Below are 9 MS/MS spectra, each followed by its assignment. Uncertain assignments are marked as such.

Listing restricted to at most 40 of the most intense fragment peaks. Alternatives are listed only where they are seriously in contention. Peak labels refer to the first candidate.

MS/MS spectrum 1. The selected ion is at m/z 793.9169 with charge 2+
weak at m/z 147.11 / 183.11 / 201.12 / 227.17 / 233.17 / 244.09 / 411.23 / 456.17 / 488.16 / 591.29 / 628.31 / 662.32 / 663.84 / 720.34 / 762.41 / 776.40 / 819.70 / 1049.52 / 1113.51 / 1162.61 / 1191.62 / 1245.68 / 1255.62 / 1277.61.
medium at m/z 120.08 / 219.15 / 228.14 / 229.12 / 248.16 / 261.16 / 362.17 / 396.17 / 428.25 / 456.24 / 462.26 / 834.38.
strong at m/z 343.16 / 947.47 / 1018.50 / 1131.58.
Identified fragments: 147.11 y1; 183.11 internal VT-H2O; 201.12 internal VT; 227.17 internal IL; 228.14 b3; 229.12 internal LD; 244.09 internal NE; 248.16 y2; 343.16 b4; 428.25 a5; 456.24 b5; 462.26 y4; 488.16 internal NEED; 591.29 y5; 720.34 y6; 834.38 y7; 947.47 y8; 1018.50 y9; 1131.58 y10
Ranked matches:
1) GGLDILALNEEDVTK [firm]
Order taken from the database: G1-L3, D12-V13

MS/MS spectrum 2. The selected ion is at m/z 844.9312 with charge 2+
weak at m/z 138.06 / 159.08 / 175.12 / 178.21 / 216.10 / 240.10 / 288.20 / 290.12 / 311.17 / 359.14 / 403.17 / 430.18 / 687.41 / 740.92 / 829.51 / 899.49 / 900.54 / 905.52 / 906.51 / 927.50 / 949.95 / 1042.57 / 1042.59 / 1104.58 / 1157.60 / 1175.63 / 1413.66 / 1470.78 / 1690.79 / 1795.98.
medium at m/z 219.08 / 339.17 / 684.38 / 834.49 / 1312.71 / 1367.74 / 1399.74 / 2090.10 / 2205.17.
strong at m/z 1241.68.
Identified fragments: 159.08 internal AS; 175.12 y1; 219.08 b2; 288.20 y2; 290.12 b3; 359.14 b4-H2O; 430.18 b5-H2O; 829.51 y7; 900.54 y8; 1241.68 y11; 1312.71 y12; 1399.74 y13; 1470.78 y14
Ranked matches:
1) AM(ox)ASAPDEASVLELLR [firm]
Protein's organism: Trichoplusia ni
Order taken from the database: A1-M2, P6-E8, S10-L14

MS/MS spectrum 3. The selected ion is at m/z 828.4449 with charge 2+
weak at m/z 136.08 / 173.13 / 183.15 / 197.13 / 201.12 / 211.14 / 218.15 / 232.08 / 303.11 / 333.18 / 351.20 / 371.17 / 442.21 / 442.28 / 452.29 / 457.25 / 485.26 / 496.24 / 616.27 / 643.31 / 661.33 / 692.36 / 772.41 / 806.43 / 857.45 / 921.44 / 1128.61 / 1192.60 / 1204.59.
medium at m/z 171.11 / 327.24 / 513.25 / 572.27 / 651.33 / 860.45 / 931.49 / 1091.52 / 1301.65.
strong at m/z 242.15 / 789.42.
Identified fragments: 136.08 imm(Y); 171.11 b2; 183.15 internal LP-CO; 197.13 internal PV; 201.12 y2-NH3; 211.14 internal LP; 218.15 y2; 232.08 internal C(cam)A; 242.15 b3; 303.11 internal C(cam)AA; 333.18 y3; 371.17 internal PLC(cam); 442.21 internal PLC(cam)A; 452.29 b5; 457.25 y9-H2O++; 496.24 y4; 513.25 internal PLC(cam)AA; 572.27 internal PPVYD; 643.31 internal PPVYDA; 651.33 y12++; 692.36 y6; 789.42 y7; 860.45 y8; 931.49 y9; 1091.52 y10; 1204.59 y11; 1301.65 y12
Ranked matches:
1) LGALPLC(cam)AAPPVYDAK [firm]
Protein's organism: Trichoplusia ni
Order taken from the database: L1-G2, P11-V12, A15-K16

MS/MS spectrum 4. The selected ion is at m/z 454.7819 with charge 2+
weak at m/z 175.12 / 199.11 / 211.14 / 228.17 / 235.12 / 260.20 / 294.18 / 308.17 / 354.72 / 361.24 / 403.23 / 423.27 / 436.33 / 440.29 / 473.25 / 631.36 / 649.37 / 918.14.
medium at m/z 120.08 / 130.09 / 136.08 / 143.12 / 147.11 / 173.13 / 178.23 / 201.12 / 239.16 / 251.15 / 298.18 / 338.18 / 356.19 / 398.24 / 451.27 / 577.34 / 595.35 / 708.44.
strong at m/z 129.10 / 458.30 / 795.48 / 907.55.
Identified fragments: 129.10 y1-H2O; 130.09 y1-NH3; 147.11 y1; 173.13 a2; 199.11 internal PT; 201.12 b2; 235.12 internal HP; 251.15 internal LH; 260.20 y2; 298.18 y5++; 338.18 internal SLH; 354.72 y6++; 361.24 y3; 398.24 y7++; 423.27 a4; 440.29 y4-H2O; 451.27 b4; 458.30 y4; 577.34 y5-H2O; 595.35 y5; 631.36 b6-H2O; 649.37 b6; 708.44 y6; 795.48 y7
Ranked matches:
1) LSLHPTLK [firm]
Order taken from the database: none

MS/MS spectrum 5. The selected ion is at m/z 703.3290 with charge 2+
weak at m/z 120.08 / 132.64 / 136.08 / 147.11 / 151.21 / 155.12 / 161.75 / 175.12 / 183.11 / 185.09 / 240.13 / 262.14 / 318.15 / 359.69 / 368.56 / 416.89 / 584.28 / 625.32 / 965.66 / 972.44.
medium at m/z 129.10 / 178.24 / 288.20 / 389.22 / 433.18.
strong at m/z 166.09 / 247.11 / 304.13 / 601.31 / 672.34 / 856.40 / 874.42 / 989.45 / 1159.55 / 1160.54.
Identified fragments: 175.12 y1; 183.11 b2-CH4SO; 240.13 b3-CH4SO; 247.11 b2; 304.13 b3; 318.15 internal M(ox)GI; 433.18 internal M(ox)GID; 584.28 y5-NH3; 601.31 y5; 672.34 y6; 856.40 y7-H2O; 874.42 y7; 989.45 y8; 1159.55 y10
Ranked matches:
1) VM(ox)GIDW(ox)APNTNR [good]
Order taken from the database: V1-M2, P8-N11

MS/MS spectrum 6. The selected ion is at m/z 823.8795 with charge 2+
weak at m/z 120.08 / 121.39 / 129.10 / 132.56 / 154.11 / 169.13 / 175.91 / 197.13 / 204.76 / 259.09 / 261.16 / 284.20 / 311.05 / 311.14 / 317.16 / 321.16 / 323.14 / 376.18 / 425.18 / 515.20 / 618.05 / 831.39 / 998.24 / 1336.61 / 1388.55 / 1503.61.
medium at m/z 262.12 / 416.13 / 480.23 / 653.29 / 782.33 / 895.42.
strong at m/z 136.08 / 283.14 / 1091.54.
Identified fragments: 120.08 imm(F); 129.10 y1-H2O; 136.08 imm(Y); 169.13 internal PV-CO; 197.13 internal PV; 261.16 y2; 262.12 internal FGG; 283.14 a2; 311.14 b2; 376.18 y3; 425.18 b4; 653.29 y5; 782.33 y6; 895.42 y7; 1091.54 y9; 1336.61 y12
Ranked matches:
1) YFGGMPVLENYN(deam)NK [good]
2) YFGGMPVLENYNN(deam)K [speculative]
3) YFGGMPVLEN(deam)YNNK [speculative]
Protein's organism: Trichoplusia ni
Order taken from the database: Y1-F2, P6-V7, N10-Y11, N13-K14

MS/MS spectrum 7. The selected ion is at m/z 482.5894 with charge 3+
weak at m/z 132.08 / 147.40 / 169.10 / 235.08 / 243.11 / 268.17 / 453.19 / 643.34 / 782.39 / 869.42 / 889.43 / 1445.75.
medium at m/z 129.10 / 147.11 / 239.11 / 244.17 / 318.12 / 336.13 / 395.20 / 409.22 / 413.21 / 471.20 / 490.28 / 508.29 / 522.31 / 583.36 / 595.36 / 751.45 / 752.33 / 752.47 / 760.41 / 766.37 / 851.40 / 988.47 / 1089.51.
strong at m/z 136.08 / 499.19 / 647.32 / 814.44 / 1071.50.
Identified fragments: 129.10 y1-H2O; 136.08 imm(Y); 147.11 y1; 235.08 b2; 239.11 internal HT; 244.17 y2; 318.12 b3-H2O; 336.13 b3; 395.20 internal GVHT; 471.20 a4; 490.28 internal PVGVH; 499.19 b4; 595.36 y5; 751.45 y7; 752.33 b7; 851.40 b8; 988.47 b9; 1071.50 b10-H2O; 1089.51 b10; 1445.75 precursor
Ranked matches:
1) HN(-nh3)TYPVGVHTLPK [fair]

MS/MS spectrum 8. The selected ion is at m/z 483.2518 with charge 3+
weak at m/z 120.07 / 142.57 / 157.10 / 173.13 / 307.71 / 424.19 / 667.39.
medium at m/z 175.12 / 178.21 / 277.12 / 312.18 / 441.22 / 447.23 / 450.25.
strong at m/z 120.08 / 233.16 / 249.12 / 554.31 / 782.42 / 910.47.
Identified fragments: 120.08 imm(F); 175.12 y1; 249.12 a2; 277.12 b2; 312.18 y2; 424.19 b3; 441.22 y3; 447.23 y7-NH3++; 554.31 y4; 667.39 y5; 782.42 y6; 910.47 y7
Ranked matches:
1) FEFIQDILEHR isolated at M+1 [firm]
Protein's organism: Trichoplusia ni
Order taken from the database: F1-E2

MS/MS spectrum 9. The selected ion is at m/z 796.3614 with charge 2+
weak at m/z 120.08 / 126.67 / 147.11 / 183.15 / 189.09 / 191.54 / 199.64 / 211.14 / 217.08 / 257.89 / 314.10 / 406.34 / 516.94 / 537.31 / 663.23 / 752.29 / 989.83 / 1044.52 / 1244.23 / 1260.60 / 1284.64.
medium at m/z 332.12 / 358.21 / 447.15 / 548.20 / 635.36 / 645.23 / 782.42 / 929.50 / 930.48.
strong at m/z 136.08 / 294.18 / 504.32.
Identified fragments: 120.08 imm(F); 136.08 imm(Y); 147.11 y1; 183.15 internal PI-CO; 189.09 internal DT-CO; 211.14 internal PI; 217.08 internal DT; 294.18 y2; 332.12 b3; 358.21 internal PIF; 447.15 b4; 504.32 y4; 548.20 b5; 635.36 y5; 663.23 b6; 782.42 y6; 929.50 y7; 1044.52 y8; 1260.60 y10
Ranked matches:
1) AN(-nh3)YDTDFFMPIFK [fair]

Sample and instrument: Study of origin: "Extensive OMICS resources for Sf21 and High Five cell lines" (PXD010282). Organisms in this study: Spodoptera frugiperda and Trichoplusia ni. Proteins were digested with trypsin. Peaks come from MaxQuant's processed lists, in which most multiply charged fragments are given as 1+.